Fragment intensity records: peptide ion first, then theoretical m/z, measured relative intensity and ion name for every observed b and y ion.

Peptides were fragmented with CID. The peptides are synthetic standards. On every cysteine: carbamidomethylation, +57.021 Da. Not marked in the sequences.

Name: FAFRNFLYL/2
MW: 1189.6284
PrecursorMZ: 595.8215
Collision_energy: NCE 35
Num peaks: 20
219.113 23 b2
295.165 692 y2
366.181 6 b3
392.200 6 b6++
408.249 46 y3
413.235 1 y6++
448.742 61 b7++
486.769 26 y7++
522.282 170 b4
522.287 170 y8++
530.274 961 b8++
555.318 26 y4
636.325 15 b5
669.361 20 y5
783.394 97 b6
825.462 20 y6
896.478 999 b7
972.530 73 y7
1043.567 10 y8
1059.541 171 b8

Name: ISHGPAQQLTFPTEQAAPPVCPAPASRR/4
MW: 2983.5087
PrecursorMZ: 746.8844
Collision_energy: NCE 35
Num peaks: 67
245.148 1 y4++
293.675 5 y5++
329.193 2 y6++
331.220 1 y2
338.182 3 b3
338.515 3 y9+++
346.180 5 b7++
377.720 8 y7++
395.204 3 b4
403.217 27 y11+++
410.209 25 b8++
418.252 1 y3
450.575 5 y13+++
457.735 14 y8++
466.751 41 b9++
492.257 4 b5
493.261 5 y14+++
507.269 4 y9++
517.275 58 b10++
555.795 17 y10++
563.294 16 b6
586.342 5 y5
590.809 99 b11++
602.309 791 y17+++
604.322 618 y11++
639.840 471 y12++
651.332 221 y18+++
657.379 1 y6
675.359 327 y13++
685.014 23 y19+++
689.859 32 b13++
691.352 30 b7
722.709 25 y20+++
739.388 95 y14++
754.381 12 b14++
754.432 12 y7
803.910 90 y15++
818.410 74 b15++
819.411 72 b8
854.433 201 y16++
864.111 7 y24+++
902.960 999 y17++
914.463 5 y8
928.805 6 y26+++
932.495 36 b9
937.473 2 b27+++
937.973 2 b18++
957.815 2 y27+++
976.494 190 y18++
1013.531 2 y9
1033.542 60 b10
1036.034 9 b20++
1083.560 43 y20++
1116.049 2 b21++
1147.589 8 y21++
1164.576 9 b22++
1180.611 179 b11
1200.094 1 b23++
1207.636 1 y11
1248.621 1 b24++
1277.664 2 b12
1284.139 1 b25++
1295.663 1 y24++
1378.711 3 b13
1507.754 5 b14
1707.859 1 y16
1777.887 2 b17

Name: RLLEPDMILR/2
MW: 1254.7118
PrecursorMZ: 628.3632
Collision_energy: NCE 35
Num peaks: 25
175.119 1 y1
270.192 11 b2
288.203 16 y2
305.190 1 b5++
324.181 7 y5++
362.703 2 b6++
372.707 3 y6++
383.277 32 b3
401.287 19 y3
428.223 9 b7++
484.765 51 b8++
512.319 328 b4
532.328 999 y4
541.307 10 b9++
550.313 3 y9++
609.372 16 b5
647.354 9 y5
724.399 843 b6
744.407 393 y6
855.439 134 b7
873.450 39 y7
968.523 151 b8
986.534 87 y8
1081.607 171 b9
1099.618 135 y9

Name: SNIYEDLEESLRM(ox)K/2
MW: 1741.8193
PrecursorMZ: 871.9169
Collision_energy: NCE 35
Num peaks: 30
294.148 80 y2
315.166 80 b3
450.249 119 y3
454.729 13 y7++
478.230 68 b4
511.271 46 y8++
563.333 85 y4
568.784 68 y9++
607.272 128 b5
633.306 144 y10++
650.365 999 y5
722.299 174 b6
725.346 439 b12++
771.379 190 y12++
779.408 356 y6
798.864 82 b13++
828.401 95 y13++
835.383 270 b7
908.451 226 y7
964.426 96 b8
1021.535 362 y8
1093.468 52 b9
1136.562 286 y9
1180.500 31 b10
1265.604 159 y10
1293.584 11 b11
1428.667 115 y11
1449.686 135 b12
1541.752 7 y12
1596.721 19 b13

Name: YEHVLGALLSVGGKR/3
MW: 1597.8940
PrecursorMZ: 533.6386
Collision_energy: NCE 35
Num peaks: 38
175.119 22 y1
209.132 26 y4++
265.124 102 b4++
293.113 70 b2
302.182 92 y6++
303.214 4 y2
321.666 14 b5++
350.177 15 b6++
358.724 63 y7++
360.235 57 y3
385.695 86 b7++
415.266 45 y8++
417.257 349 y4
430.172 205 b3
442.237 88 b8++
450.785 46 y9++
479.296 264 y10++
498.779 76 b9++
516.325 152 y5
529.241 6 b4
535.838 8 y11++
542.295 13 b10++
585.372 431 y12++
591.830 73 b11++
603.357 457 y6
620.340 26 b12++
642.325 80 b5
653.901 999 y13++
699.346 608 b6
716.441 93 y7
718.423 149 y14++
770.383 114 b7
829.525 59 y8
883.467 191 b8
957.584 12 y10
996.551 35 b9
1070.668 22 y11
1083.583 25 b10

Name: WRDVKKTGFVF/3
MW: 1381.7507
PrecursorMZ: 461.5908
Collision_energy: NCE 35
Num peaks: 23
166.086 240 y1
172.097 2 b2++
265.155 43 y2
279.145 5 b4++
343.188 87 b2
343.193 87 b5++
349.697 2 y6++
412.223 23 y3
413.745 78 y7++
458.215 29 b3
469.245 4 y4
486.275 22 b8++
557.283 34 b4
559.809 183 b9++
570.292 12 y5
598.843 8 y10++
609.343 999 b10++
685.378 28 b5
698.387 177 y6
813.473 4 b6
826.482 20 y7
914.521 2 b7
971.542 1 b8

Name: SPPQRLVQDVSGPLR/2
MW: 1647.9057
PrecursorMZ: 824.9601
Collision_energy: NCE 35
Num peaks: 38
282.145 2 b3
288.203 6 y2
372.206 4 y7++
385.256 15 y3
410.203 6 b4
436.235 6 y8++
442.277 28 y4
485.769 2 y9++
511.275 7 b9++
529.309 58 y5
542.311 9 y10++
560.809 5 b10++
566.305 32 b5
604.325 3 b11++
620.362 19 y11++
628.378 999 y6
632.836 5 b12++
679.389 20 b6
681.362 11 b13++
684.391 9 y12++
732.918 179 y13++
737.904 9 b14++
743.405 66 y7
778.457 38 b7
781.444 62 y14++
871.463 54 y8
906.516 50 b8
970.532 50 y9
1021.543 926 b9
1083.616 78 y10
1120.611 66 b10
1207.643 44 b11
1239.717 4 y11
1264.664 39 b12
1361.717 4 b13
1367.775 5 y12
1464.828 3 y13
1474.801 47 b14

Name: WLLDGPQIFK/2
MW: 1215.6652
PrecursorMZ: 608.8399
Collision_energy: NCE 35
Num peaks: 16
294.181 131 y2
300.171 350 b2
407.265 40 y3
413.255 103 b3
528.282 135 b4
535.324 8 y4
585.303 21 b5
632.377 91 y5
682.356 2 b6
689.398 270 y6
804.425 376 y7
810.414 19 b7
917.509 999 y8
923.499 85 b8
1030.593 49 y9
1070.567 41 b9

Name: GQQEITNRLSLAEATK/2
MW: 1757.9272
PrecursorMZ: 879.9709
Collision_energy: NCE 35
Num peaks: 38
248.160 28 y2
314.146 52 b3
319.198 215 y3
443.188 96 b4
448.240 283 y4
464.236 14 b8++
519.277 280 y5
551.814 11 y10++
556.273 115 b5
564.294 63 b10++
602.338 68 y11++
632.361 139 y6
656.354 196 b12++
657.320 65 b6
658.880 330 y12++
719.393 340 y7
720.876 158 b13++
723.402 150 y13++
756.394 163 b14++
771.363 81 b7
787.431 250 y14++
806.918 262 b15++
832.477 232 y8
851.460 215 y15++
927.464 324 b8
988.579 93 y9
1040.548 383 b9
1102.621 148 y10
1127.580 423 b10
1203.669 999 y11
1240.664 607 b11
1311.702 673 b12
1316.753 162 y12
1440.744 857 b13
1445.796 105 y13
1511.781 545 b14
1573.854 20 y14
1612.829 165 b15

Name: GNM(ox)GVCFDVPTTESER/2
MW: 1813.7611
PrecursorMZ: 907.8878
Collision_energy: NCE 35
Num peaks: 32
304.162 7 y2
319.107 6 b3
376.129 8 b4
391.194 45 y3
475.197 36 b5
517.243 1 y9++
520.236 28 y4
621.284 28 y5
635.228 21 b6
670.793 3 y11++
720.327 5 y12++
722.332 21 y6
748.838 10 y13++
782.296 28 b7
819.384 999 y7
822.356 80 y14++
879.377 33 y15++
897.323 53 b8
918.453 138 y8
996.391 241 b9
1033.480 139 y9
1093.444 7 b10
1180.548 126 y10
1194.492 14 b11
1295.539 15 b12
1340.579 311 y11
1424.582 33 b13
1439.647 15 y12
1496.669 54 y13
1511.614 5 b14
1640.657 12 b15
1643.704 1 y14

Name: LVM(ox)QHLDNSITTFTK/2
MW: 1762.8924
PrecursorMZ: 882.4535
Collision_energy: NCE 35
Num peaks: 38
248.160 12 y2
360.195 52 b3
395.229 128 y3
399.224 4 y7++
427.215 2 b7++
456.245 2 y8++
484.237 6 b8++
488.254 40 b4
496.277 145 y4
570.301 21 y10++
584.295 18 b10++
597.324 460 y5
625.313 219 b5
634.819 13 b11++
638.830 190 y11++
685.343 53 b12++
702.859 37 y12++
710.408 138 y6
738.397 260 b6
758.877 128 b13++
776.377 999 y13++
797.440 152 y7
809.401 68 b14++
825.911 155 y14++
853.424 304 b7
911.483 362 y8
967.467 116 b8
1026.510 721 y9
1054.499 66 b9
1139.594 718 y10
1167.583 140 b10
1268.630 92 b11
1276.653 530 y11
1369.678 70 b12
1404.712 114 y12
1516.746 90 b13
1551.747 16 y13
1617.794 37 b14

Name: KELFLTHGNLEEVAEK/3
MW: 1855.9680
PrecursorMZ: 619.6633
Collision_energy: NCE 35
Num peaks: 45
174.100 1 y3++
186.118 3 b3++
258.145 31 b2
276.155 22 y2
288.155 3 y5++
316.194 3 b5++
347.193 34 y3
371.229 22 b3
409.219 9 y7++
435.248 47 b7++
446.261 64 y4
463.758 31 b8++
466.240 8 y8++
494.751 5 y9++
518.297 21 b4
520.780 90 b9++
563.280 138 y10++
575.304 63 y5
577.322 71 b10++
613.804 199 y11++
631.381 32 b5
641.843 54 b11++
670.346 84 y12++
704.346 111 y6
706.364 98 b12++
732.429 50 b6
743.880 185 y13++
755.899 78 b13++
791.417 142 b14++
800.422 327 y14++
817.430 70 y7
855.938 306 b15++
864.944 999 y15++
869.488 32 b7
926.509 3 b8
931.473 71 y8
988.495 223 y9
1040.552 6 b9
1125.553 36 y10
1153.636 3 b10
1226.601 25 y11
1282.679 2 b11
1339.685 4 y12
1411.722 2 b12
1510.790 1 b13